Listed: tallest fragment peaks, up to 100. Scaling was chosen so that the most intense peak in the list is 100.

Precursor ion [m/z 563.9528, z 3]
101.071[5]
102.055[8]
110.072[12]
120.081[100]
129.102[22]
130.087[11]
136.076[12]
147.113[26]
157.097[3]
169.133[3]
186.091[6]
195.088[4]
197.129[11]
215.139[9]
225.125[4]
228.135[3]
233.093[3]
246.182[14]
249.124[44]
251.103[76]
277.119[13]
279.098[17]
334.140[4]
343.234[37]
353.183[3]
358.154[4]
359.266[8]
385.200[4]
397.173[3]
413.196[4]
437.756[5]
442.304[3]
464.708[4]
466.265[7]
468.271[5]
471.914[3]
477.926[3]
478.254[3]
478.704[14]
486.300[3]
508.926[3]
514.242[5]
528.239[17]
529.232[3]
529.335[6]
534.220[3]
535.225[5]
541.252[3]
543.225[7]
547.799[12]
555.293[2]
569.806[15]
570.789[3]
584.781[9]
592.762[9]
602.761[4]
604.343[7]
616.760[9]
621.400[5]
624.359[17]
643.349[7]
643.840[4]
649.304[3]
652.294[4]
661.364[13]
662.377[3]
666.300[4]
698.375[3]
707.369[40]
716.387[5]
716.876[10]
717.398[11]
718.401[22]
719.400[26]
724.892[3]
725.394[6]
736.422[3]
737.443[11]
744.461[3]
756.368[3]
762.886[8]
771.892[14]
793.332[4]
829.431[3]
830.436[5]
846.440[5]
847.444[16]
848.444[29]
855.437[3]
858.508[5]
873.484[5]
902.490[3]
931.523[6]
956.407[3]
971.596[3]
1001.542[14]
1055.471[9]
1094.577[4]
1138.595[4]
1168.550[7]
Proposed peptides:
#1 FEGAFHGAHDYVLVK (99%)
Modified residues: none
Elemental formula: C80H112N20O21
Precursor error: +3.2 ppm
Intensity explained: 44%
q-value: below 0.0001
Peak assignments:
y1+	147.113
y2+	246.182
y3+	359.266
y5+	621.400
y6+	736.422
y7+	873.484
y9+	1001.542
y10+	1138.595
y10++	569.806
y13++	707.369
y13+++	471.914
y14++	771.892
b2+	277.119
b3+	334.140
b10++	535.225
b11++	616.760
b12++	666.300
y1-H2O+	129.102
y1-NH3+	130.087
y6-NH3+	719.400
y14-H2O++	762.886
a2+	249.124
int. HG	195.088
int. GAFH	413.196
E immonium	102.055
H immonium	110.072
F immonium	120.081
Y immonium	136.076
Probable co-eluting peptide: DYEGMSVPVK (2+, m/z 562.77): b2+ 279.098, y3+ 343.234, y4+ 442.304, y5+ 529.335, y7+ 717.398, y8+ 846.440

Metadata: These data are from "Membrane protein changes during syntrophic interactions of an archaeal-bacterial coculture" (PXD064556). The study covers Nitratidesulfovibrio vulgaris str. Hildenborough and Methanococcus maripaludis S2. Sample details: treatment: monoculture; material: whole cells; medium: CCMA medium, anaerobic, 37 °C; time: stationary phase. The digesting enzyme was trypsin. Note that the data were acquired on Orbitrap Exploris 480 with HCD fragmentation.